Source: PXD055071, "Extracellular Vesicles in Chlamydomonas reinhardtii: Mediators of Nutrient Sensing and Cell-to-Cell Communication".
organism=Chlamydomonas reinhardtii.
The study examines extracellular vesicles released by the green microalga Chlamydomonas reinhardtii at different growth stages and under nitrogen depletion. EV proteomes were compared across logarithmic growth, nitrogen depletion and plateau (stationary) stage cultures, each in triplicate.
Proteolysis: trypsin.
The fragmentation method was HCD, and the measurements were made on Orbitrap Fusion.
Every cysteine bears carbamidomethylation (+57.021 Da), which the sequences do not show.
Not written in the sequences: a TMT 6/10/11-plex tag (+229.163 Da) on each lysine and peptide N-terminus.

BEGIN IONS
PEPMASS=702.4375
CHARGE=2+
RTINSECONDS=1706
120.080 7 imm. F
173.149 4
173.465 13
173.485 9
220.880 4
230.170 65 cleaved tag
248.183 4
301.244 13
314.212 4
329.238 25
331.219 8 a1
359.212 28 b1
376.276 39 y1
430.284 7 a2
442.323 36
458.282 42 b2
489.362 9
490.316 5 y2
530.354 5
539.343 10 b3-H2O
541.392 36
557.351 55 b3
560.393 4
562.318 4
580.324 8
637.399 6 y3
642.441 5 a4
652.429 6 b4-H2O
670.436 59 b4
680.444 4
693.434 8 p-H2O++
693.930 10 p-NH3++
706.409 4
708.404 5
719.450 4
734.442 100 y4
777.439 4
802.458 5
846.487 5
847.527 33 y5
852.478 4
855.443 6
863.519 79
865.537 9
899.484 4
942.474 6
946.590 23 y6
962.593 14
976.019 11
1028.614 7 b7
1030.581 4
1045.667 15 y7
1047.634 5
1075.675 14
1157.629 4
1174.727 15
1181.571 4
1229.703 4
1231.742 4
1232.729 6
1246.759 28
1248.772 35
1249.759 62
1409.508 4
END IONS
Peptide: EVVLPFNK (99%)
Chemical formula: C61[13C]8H112N12[15N]2O16; Calculated mass: 1402.8590 Da; Mass error: +1.0 ppm; Share of listed intensity explained: 50%; Bond coverage: 7 of 7; Protein's organism: Chlamydomonas reinhardtii; Precursor neutral mass: 1402.860 Da